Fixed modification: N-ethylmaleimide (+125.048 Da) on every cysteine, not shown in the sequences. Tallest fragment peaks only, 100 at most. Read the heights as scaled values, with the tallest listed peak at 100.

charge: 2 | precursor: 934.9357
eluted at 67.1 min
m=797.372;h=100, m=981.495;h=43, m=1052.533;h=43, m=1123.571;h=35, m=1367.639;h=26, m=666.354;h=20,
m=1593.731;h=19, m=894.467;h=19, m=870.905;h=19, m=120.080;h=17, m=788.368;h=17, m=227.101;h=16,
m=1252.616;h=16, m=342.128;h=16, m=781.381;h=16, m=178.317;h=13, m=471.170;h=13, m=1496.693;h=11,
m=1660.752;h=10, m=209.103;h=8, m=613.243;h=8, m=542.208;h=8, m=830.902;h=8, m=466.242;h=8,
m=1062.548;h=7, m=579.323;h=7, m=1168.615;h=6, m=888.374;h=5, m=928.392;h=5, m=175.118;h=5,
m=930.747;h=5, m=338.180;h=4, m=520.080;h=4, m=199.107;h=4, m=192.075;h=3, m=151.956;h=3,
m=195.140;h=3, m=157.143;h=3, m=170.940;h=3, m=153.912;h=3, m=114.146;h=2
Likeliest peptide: AGFPEDEAASLDSLQYR - 99%
Explained intensity: 85% | Bond coverage: 15 of 16 | Protein's organism: Rhodotorula toruloides | Precursor neutral mass: 1867.857 Da | Order not fixed by the main ion series: A1-G2
Peak identities: y14^2 797.372, y8 981.495, y9 1052.533, y10 1123.571, y12 1367.639, y5 666.354, y14 1593.731, y7 894.467, y15^2 870.905, imm(F) 120.080, y14-18^2 788.368, int PE 227.101, y11 1252.616, int PED 342.128, y6 781.381, int PEDE 471.170, y13 1496.693, int PEDEAA 613.243, int PEDEA 542.208, y3 466.242, y4 579.323, b9 888.374, y1 175.118, y2 338.180, int PE-28 199.107

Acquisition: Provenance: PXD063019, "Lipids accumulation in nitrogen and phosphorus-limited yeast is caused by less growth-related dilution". Species in the dataset: Yarrowia lipolytica and Rhodotorula toruloides. Peptides were generated by digestion with trypsin. Precursor fragmentation: HCD.